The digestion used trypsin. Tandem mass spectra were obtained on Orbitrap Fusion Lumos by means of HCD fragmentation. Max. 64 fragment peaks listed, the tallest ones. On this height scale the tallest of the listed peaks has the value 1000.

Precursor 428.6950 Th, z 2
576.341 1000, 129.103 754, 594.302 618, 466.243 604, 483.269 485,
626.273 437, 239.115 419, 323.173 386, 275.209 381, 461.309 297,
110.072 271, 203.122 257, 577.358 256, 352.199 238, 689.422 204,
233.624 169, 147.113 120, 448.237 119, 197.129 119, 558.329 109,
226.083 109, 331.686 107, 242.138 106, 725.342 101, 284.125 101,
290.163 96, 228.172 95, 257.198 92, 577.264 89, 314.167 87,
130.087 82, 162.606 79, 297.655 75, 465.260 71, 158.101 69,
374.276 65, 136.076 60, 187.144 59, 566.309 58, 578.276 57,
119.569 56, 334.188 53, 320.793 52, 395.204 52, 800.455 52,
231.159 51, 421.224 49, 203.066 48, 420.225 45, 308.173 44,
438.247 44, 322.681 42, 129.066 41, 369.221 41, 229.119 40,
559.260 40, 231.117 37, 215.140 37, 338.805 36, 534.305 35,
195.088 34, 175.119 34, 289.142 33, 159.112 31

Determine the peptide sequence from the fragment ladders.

The precursor sits at m/z 428.6950 with charge 2+, so the neutral mass is 855.375 Da.

For the y series, read from the C-terminus and start from water plus a proton (19.018):
y1 175.119: +156.101 = R
y3 395.204: +220.085 = a gap that fits G + Y (order open)
y4 466.243: +71.039 = A
y5 626.273: +160.030 = C(+57.02)
y6 725.342: +99.069 = V
Whole peptide (MH+) minus the last y ion: 131.04 = M

Putting the steps together: MVC[+57.0215]A[220.085 Da]R. This is not a full sequence.

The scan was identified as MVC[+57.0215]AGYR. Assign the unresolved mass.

220.085: GY, 220.085 by calculation
Peptide mass: 855.373 Da (calculated).

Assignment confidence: 0.95
Peak labels: 175.119 -> y1, 395.204 -> y3, 466.243 -> y4, 233.624 -> y4 2+, 626.273 -> y5, 725.342 -> y6, 231.117 -> b2, 203.122 -> a2, 136.076 -> imm. Y